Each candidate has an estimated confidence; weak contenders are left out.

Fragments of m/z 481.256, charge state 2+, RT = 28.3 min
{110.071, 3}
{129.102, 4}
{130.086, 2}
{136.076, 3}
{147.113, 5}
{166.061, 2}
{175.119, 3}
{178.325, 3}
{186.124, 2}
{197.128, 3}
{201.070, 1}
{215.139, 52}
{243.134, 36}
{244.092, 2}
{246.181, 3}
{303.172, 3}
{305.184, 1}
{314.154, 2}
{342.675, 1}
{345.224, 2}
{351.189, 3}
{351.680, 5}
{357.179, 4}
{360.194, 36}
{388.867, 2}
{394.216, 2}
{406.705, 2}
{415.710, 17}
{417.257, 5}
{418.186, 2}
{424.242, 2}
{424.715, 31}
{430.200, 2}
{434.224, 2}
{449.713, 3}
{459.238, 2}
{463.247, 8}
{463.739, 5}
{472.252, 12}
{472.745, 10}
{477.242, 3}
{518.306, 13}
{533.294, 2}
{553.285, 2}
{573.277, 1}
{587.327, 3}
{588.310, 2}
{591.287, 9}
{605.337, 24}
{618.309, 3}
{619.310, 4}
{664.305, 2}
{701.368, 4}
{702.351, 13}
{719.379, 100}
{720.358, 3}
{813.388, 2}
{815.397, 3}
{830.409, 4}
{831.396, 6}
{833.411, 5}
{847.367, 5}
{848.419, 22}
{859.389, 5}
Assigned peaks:
| m/z | ion |
|---|---|
| 147.113 | y1 +K |
| 417.257 | y3 +NR |
| 518.306 | y4 +T |
| 605.337 | y5 +S |
| 303.172 | y5++ |
| 719.379 | y6 +N |
| 360.194 | y6++ |
| 848.419 | y7 +E |
| 424.715 | y7++ |
| 243.134 | b2 +LE |
| 357.179 | b3 +N |
| 815.397 | b7 |
| 129.102 | y1-H2O |
| 130.086 | y1-NH3 |
| 587.327 | y5-H2O |
| 588.310 | y5-NH3 |
| 701.368 | y6-H2O |
| 702.351 | y6-NH3 |
| 351.189 | y6-H2O++ |
| 351.680 | y6-NH3++ |
| 830.409 | y7-H2O |
| 831.396 | y7-NH3 |
| 415.710 | y7-H2O++ |
| 215.139 | a2 |
| 472.252 | precursor-H2O++ |
| 472.745 | precursor-NH3++ |
| 244.092 | EN internal |
First choice: LENSTNRK (confidence 0.99)
Modifications: none | Molecular formula: C38H68N14O15 | Monoisotopic mass: 960.4989 Da | Bonds covered: 6 of 7

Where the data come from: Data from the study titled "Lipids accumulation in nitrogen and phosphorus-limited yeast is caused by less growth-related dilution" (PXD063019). The study covers Yarrowia lipolytica and Rhodotorula toruloides. Recorded for this sample: strain: IFO0880; material: cells; method: label-free data-dependent acquisition, Orbitrap Fusion Lumos. The protease used was trypsin. Method used for fragmentation: HCD.